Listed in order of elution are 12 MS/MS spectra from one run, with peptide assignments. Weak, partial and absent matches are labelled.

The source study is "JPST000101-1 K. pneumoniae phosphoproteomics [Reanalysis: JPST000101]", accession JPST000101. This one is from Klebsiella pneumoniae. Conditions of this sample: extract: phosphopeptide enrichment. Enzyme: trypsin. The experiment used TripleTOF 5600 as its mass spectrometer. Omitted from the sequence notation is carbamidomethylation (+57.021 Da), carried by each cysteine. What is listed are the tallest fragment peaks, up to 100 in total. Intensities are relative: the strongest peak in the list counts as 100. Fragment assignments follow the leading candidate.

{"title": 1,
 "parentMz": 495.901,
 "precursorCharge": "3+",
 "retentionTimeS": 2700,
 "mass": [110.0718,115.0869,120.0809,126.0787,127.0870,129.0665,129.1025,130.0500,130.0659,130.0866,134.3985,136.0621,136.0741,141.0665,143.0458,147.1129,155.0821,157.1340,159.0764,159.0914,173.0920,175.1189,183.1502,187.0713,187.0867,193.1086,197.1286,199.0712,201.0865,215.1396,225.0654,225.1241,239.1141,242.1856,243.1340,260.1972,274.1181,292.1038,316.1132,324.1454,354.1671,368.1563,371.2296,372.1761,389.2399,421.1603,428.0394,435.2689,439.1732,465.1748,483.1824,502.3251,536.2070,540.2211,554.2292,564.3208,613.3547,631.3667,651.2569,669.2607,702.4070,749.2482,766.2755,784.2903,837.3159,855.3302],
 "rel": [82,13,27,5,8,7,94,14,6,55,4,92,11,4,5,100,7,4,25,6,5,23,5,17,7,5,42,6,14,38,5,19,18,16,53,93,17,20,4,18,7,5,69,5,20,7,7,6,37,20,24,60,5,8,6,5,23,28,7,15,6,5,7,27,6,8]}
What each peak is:
y1: 147.11
y2: 260.20
y3: 389.24
y4: 502.33
y5: 631.37
y6: 702.41
b3: 439.17
b4: 540.22
b5: 669.26
b6: 784.29
b7: 855.33
y1-H2O: 129.10
y1-NH3: 130.09
y2-H2O: 242.19
y3-H2O: 371.23
y5-H2O: 613.35
b3-H2O: 421.16
b5-H2O: 651.26
b6-H2O: 766.28
b7-H2O: 837.32
a2: 274.12
int DA-CO: 159.08
int AE-CO: 173.09
int DA: 187.07
int AE: 201.09
int EI-CO: 215.14
int EI-H2O: 225.12
int HT: 239.11
int EI: 243.13
int EDA: 316.11
int WH: 324.15
int EIE-H2O: 354.17
int HTE: 368.16
int EIE: 372.18
int HTED: 483.18
imm. H: 110.07
imm. W: 159.09
Possible peptides:
- DWHTEDAEIELK (99%)
Monoisotopic mass: 1484.6783 Da

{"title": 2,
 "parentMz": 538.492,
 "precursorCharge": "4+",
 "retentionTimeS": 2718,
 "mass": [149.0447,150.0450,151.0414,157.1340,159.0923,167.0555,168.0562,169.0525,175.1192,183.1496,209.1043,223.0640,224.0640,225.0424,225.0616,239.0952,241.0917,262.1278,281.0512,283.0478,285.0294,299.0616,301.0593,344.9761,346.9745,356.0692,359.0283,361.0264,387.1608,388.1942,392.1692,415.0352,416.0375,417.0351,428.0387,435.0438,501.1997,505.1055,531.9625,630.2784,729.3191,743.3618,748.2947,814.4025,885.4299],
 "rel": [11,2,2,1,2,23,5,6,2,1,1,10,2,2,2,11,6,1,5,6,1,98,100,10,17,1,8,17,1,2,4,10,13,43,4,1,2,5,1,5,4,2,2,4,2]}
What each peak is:
y1: 175.12
y3: 392.17
y5: 630.28
y6: 743.36
y7: 814.40
y8: 885.43
b3: 387.16
b6: 748.29
Possible peptides:
- DRDM(ox)VDAFYHAALTHCGR (90%)
Monoisotopic mass: 2149.9422 Da

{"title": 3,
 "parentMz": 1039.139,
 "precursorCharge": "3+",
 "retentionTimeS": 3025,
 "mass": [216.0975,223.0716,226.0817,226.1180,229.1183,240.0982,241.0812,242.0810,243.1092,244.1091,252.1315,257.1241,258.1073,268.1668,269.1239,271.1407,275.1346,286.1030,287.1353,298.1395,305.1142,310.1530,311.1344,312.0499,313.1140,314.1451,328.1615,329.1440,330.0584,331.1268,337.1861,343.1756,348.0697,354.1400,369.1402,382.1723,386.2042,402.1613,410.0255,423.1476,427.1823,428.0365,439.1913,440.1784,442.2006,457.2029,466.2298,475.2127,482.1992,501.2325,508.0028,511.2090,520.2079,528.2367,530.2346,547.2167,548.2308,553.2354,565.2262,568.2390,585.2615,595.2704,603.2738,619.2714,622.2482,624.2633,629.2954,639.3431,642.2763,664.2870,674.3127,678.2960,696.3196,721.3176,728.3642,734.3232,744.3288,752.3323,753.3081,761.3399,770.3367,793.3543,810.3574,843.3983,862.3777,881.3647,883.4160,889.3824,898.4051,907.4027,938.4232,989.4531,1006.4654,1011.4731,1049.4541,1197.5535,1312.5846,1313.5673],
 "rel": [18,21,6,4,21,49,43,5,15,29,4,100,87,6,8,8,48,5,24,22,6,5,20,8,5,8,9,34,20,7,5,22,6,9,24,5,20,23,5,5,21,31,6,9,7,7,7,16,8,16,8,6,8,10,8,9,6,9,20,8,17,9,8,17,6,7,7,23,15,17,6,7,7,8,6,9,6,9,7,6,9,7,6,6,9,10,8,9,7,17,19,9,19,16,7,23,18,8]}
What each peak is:
y2: 275.13
y4: 475.21
y5: 603.27
y6: 674.31
b4: 423.15
b6: 565.23
b7: 664.29
b8: 721.32
b9: 907.40
b10: 1006.47
y2-H2O: 257.12
y2-NH3: 258.11
y4-H2O: 457.20
y5-H2O: 585.26
y8-H2O: 898.41
b6-H2O: 547.22
b9-H2O: 889.38
int SGA: 216.10
int VPA: 268.17
int AQA: 271.14
int SGAA: 287.14
int PAE: 298.14
int QAE-H2O: 311.13
int NQA: 314.15
int QAQ: 328.16
int QAE: 329.14
int DSGA: 331.13
int PAPA: 337.19
int VGW: 343.18
int PAEE: 427.18
int PAPAE: 466.23
int PAPAEE: 595.27
int PAEETN: 642.28
Possible peptides:
- YDSGAAVGWVPAPAEETNQQQNQAQAEQQ (90%)
Monoisotopic mass: 3114.3915 Da

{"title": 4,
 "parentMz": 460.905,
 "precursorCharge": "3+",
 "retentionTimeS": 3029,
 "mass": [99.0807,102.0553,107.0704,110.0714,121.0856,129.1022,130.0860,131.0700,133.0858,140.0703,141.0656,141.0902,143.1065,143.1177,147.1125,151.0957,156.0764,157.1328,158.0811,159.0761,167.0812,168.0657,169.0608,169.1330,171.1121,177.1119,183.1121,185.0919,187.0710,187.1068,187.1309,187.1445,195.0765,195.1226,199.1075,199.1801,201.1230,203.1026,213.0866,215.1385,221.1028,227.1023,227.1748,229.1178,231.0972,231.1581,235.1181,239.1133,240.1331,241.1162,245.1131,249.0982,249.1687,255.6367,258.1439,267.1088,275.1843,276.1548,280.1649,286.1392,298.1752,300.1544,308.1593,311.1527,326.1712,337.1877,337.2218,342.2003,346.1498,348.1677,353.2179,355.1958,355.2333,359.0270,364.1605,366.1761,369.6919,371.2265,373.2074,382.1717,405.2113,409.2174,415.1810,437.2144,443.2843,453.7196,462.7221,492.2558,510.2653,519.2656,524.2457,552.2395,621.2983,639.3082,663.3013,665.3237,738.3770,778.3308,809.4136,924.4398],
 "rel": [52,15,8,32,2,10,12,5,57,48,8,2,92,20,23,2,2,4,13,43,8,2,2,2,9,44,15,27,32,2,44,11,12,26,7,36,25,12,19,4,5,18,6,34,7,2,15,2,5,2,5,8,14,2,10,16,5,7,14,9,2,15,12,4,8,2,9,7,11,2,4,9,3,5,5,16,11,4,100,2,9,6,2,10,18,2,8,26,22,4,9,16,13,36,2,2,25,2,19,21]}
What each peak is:
y1: 147.11
y2: 276.15
y3: 373.21
y3(2+): 187.11
y4: 510.27
y4(2+): 255.64
y5: 639.31
y6: 738.38
y6(2+): 369.69
y7: 809.41
y7(2+): 405.21
y8: 924.44
y8(2+): 462.72
y9(2+): 519.27
b2: 231.10
y1-H2O: 129.10
y1-NH3: 130.09
y2-H2O: 258.14
y3-H2O: 355.20
y4-H2O: 492.26
y5-H2O: 621.30
y5-H2O(2+): 311.15
y8-H2O(2+): 453.72
b2-H2O: 213.09
b3-H2O: 326.17
a1: 102.06
a2: 203.10
int DAV: 286.14
int LDA: 300.15
int LLD: 342.20
int EHP-H2O: 346.15
int VEH-H2O: 348.17
int EHP: 364.16
int VEH: 366.18
int DAVE: 415.18
int AVEH: 437.21
imm. H: 110.07
Possible peptides:
- ETLLDAVEHPEK (99%)
Monoisotopic mass: 1379.6933 Da

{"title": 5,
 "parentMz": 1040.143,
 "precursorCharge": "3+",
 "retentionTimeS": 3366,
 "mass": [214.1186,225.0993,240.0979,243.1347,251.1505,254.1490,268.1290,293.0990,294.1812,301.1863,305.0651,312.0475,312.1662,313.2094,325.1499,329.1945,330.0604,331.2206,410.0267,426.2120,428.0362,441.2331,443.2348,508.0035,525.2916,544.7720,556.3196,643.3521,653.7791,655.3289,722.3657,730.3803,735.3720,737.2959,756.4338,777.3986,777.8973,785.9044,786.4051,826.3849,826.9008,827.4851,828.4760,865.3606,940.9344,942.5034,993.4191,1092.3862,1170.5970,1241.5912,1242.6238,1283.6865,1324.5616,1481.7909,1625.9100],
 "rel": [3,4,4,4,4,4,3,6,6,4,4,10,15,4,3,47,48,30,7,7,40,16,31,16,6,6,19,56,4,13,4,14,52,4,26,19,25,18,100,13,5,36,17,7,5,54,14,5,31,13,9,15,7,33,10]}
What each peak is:
y3: 329.19
y4: 443.23
y5: 556.32
y6: 643.35
y7: 756.43
y8: 827.49
y9: 942.50
y11: 1170.60
y12: 1283.69
y14: 1481.79
b2: 305.07
y3-NH3: 312.17
y4-NH3: 426.21
b6-H3PO4: 737.30
b7-H3PO4: 865.36
b8-H3PO4: 993.42
b11-H3PO4: 1324.56
int LE: 243.13
int PTLE: 441.23
int PTLEVD: 655.33
Possible peptides:
- S(ph)HWSEQQQTTEAGSPTLEVDALSLNPGR (55%)
- SHWS(ph)EQQQTTEAGSPTLEVDALSLNPGR (45%)
These differ only in where the modification sits.

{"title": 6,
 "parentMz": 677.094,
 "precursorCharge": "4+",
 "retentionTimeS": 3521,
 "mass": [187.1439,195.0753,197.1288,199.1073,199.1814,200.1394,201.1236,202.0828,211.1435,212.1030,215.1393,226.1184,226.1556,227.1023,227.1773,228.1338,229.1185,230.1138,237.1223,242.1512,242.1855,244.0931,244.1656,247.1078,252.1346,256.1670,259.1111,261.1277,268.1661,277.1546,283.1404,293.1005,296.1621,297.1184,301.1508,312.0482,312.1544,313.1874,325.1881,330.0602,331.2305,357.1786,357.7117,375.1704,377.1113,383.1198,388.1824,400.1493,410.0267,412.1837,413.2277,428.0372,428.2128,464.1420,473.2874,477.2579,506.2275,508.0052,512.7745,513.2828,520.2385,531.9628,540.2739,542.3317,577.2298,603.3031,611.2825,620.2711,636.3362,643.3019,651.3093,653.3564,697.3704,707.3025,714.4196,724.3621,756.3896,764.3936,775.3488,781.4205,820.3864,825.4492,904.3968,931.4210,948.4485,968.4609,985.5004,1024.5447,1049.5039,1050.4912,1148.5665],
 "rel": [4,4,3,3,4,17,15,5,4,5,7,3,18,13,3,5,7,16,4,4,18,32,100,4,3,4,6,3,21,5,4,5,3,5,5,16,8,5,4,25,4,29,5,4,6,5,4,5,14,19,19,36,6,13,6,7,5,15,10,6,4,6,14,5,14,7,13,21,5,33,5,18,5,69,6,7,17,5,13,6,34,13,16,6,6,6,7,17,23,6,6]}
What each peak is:
y2: 244.17
y4: 506.23
y5: 620.27
y6: 707.30
y7: 820.39
y8: 948.45
y9: 1049.50
b5(2+): 256.17
b8: 825.45
b8(2+): 413.23
b9(2+): 477.26
b10: 1024.54
b10(2+): 512.77
y2-H2O: 226.16
y6-CH4SO: 643.30
y7-CH4SO: 756.39
y8-NH3: 931.42
y9-CH4SO: 985.50
y10-CH4SO: 1148.57
b3-H2O: 268.17
int QAL: 313.19
int LDQ: 357.18
int NM(ox)D: 377.11
int PEGQ: 412.18
int QALD: 428.21
int SNM(ox)D: 464.14
int DQLY: 520.24
int PEGQQA: 611.28
Possible peptides:
- ATLKPEGQQALDQLYTQLSNM(ox)DPK (90%)
Monoisotopic mass: 2704.3378 Da

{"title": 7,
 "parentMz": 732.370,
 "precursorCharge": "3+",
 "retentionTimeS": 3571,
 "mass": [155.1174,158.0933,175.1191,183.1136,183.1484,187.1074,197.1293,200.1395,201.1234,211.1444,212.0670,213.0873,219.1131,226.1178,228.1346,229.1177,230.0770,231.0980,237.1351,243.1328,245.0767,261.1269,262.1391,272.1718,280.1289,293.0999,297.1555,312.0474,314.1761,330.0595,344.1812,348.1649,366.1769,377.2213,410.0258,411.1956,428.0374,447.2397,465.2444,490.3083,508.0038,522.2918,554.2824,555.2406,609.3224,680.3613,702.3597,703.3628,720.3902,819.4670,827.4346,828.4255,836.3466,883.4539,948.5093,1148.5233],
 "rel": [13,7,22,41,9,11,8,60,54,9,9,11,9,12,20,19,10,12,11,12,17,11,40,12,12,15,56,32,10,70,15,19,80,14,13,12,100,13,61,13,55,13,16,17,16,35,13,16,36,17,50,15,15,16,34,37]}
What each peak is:
y3: 377.22
y4: 490.31
y6: 720.39
y7: 819.47
y8: 948.51
b2: 229.12
b3: 366.18
b4: 465.24
b11: 1148.52
y6-NH3: 703.36
b3-H2O: 348.16
b4-H2O: 447.24
a2: 201.12
int IGG: 228.13
int GGD: 230.08
int TEI: 344.18
int PDIGGD: 555.24
Possible peptides:
- EVHVPDIGGDEVEVTEIMVK (90%)
Monoisotopic mass: 2194.0828 Da

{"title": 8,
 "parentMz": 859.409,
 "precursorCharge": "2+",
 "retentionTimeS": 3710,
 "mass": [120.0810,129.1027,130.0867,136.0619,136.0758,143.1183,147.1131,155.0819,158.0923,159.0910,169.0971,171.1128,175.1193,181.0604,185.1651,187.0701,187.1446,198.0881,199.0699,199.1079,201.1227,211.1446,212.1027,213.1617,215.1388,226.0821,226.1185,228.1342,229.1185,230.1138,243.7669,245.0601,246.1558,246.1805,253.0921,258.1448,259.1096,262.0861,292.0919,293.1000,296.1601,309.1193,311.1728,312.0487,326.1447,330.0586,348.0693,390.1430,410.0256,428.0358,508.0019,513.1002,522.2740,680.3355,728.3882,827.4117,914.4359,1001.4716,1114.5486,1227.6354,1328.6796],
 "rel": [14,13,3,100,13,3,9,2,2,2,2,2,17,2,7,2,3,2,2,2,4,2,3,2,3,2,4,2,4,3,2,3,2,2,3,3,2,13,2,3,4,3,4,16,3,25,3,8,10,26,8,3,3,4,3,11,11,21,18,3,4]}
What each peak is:
y1: 175.12
y4: 522.27
y6: 680.34
y7: 827.41
y8: 914.44
y9: 1001.47
y10: 1114.55
y11: 1227.64
y12: 1328.68
b2: 262.09
b3: 390.14
y1-NH3: 158.09
b2-CH4SO: 198.09
b2-NH3: 245.06
b3-CH4SO: 326.14
int GTA-H2O: 212.10
int GTA: 230.11
imm. F: 120.08
Possible peptides:
- M(ox)NQTLLSSFGTAFER (90%)
Monoisotopic mass: 1716.8141 Da

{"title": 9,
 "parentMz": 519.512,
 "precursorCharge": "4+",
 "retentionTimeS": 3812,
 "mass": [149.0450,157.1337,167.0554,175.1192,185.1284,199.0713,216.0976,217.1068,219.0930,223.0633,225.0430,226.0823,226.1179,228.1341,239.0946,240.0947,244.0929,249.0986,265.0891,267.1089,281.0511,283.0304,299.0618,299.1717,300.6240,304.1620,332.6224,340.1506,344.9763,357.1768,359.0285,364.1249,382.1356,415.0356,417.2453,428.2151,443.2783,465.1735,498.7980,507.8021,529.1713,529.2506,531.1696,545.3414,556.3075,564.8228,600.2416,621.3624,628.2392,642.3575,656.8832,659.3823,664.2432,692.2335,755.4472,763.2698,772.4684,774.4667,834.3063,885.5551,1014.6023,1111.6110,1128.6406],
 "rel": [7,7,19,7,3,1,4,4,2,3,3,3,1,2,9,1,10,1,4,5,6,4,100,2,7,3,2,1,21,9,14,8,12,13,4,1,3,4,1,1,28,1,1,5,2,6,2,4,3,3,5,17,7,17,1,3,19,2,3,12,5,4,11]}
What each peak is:
y1: 175.12
y2: 304.16
y3: 417.25
y4: 545.34
y5: 659.38
y6: 772.47
y7: 885.56
y7(2+): 443.28
y8: 1014.60
y8(2+): 507.80
y9: 1128.64
y9(2+): 564.82
y10(2+): 621.36
y11(2+): 656.88
b2: 267.11
b3: 382.14
b4: 529.17
b4(2+): 265.09
b5: 692.23
b6: 763.27
b7: 834.31
y5-NH3: 642.36
y6-NH3: 755.45
y8-H2O(2+): 498.80
y9-NH3: 1111.61
y9-NH3(2+): 556.31
b2-H2O: 249.10
b3-H2O: 364.12
b4-CH4SO: 465.17
b5-CH4SO: 628.24
a5: 664.24
int AI-CO: 157.13
int AI: 185.13
int NE-CO: 216.10
int NE-H2O: 226.08
int IN: 228.13
int NE: 244.09
int AIN: 299.17
int INE: 357.18
int AINE: 428.22
Possible peptides:
- HEDM(ox)YAAINELINKLER (99%)
Monoisotopic mass: 2074.0153 Da

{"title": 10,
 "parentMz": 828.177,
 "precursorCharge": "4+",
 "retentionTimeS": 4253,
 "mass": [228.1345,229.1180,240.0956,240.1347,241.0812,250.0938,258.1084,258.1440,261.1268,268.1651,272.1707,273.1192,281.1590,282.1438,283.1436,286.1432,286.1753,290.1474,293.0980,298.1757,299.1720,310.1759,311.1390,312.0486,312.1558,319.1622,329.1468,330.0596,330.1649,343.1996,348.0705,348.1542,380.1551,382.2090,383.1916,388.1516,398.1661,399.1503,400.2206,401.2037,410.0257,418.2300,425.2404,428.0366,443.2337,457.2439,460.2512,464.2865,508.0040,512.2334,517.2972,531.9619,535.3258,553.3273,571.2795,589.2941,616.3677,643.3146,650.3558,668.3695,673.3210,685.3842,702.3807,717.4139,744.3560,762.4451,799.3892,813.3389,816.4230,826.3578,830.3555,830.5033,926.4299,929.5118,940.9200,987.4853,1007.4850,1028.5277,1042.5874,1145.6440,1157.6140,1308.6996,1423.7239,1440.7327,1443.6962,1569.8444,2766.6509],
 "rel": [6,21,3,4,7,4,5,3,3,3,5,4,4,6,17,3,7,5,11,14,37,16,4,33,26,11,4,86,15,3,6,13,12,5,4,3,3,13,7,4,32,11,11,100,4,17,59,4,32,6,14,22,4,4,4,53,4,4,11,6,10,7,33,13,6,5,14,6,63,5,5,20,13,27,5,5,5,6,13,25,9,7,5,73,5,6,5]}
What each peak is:
y2: 290.15
y4: 460.25
y5: 589.29
y6: 702.38
y7: 816.42
y8: 929.51
y9: 1042.59
y10: 1157.61
y13: 1440.73
b3: 299.17
b4: 400.22
b7: 685.38
y2-NH3: 273.12
y4-NH3: 443.23
y5-H2O: 571.28
y5-H2O(2+): 286.14
y7-NH3: 799.39
y13-NH3: 1423.72
b3-H2O: 281.16
b3-NH3: 282.14
b4-H2O: 382.21
b4-NH3: 383.19
b7-NH3: 668.37
int SLG-H2O: 240.13
int SLG: 258.14
int ALT-H2O: 268.17
int ALT: 286.18
int ESL-H2O: 312.16
int AQE: 329.15
int ESL: 330.16
int PADD: 399.15
int PADDL: 512.23
Possible peptides:
- NALTTLALAQEESLGDNKPADDLLNLEGLDR (90%)
Monoisotopic mass: 3308.6736 Da

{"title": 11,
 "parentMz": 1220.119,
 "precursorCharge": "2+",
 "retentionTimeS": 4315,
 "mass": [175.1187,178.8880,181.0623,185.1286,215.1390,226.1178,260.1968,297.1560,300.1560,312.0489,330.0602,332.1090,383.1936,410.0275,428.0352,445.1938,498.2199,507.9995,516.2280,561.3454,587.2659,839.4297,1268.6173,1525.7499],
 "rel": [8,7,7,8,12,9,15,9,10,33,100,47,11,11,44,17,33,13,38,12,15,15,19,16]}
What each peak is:
y2: 260.20
y5: 561.35
y7: 839.43
y11: 1268.62
y14: 1525.75
b2: 185.13
b5: 516.23
b4-H2O: 383.19
b5-H2O: 498.22
int DIA: 300.16
int TDD: 332.11
int ITDD: 445.19
Possible peptides:
- AITDDIATLSAVSQVDYDGMILK (90%)
Monoisotopic mass: 2438.2251 Da

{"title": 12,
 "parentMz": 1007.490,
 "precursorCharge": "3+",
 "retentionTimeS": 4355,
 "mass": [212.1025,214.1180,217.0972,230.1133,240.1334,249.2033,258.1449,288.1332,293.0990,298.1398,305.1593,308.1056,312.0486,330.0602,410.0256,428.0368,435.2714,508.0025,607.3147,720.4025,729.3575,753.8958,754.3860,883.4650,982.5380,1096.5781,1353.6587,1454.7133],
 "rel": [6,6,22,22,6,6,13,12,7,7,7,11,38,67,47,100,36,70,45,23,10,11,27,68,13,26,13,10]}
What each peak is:
y3: 435.27
y5: 607.31
y6: 720.40
y7: 883.47
y8: 982.54
y9: 1096.58
y11: 1353.66
y12: 1454.71
b2: 308.11
y2-NH3: 305.16
int APA: 240.13
Possible peptides:
- FCAPAFGENLSTTGLTEQNVYIGDIFR (90%)
Monoisotopic mass: 3019.4386 Da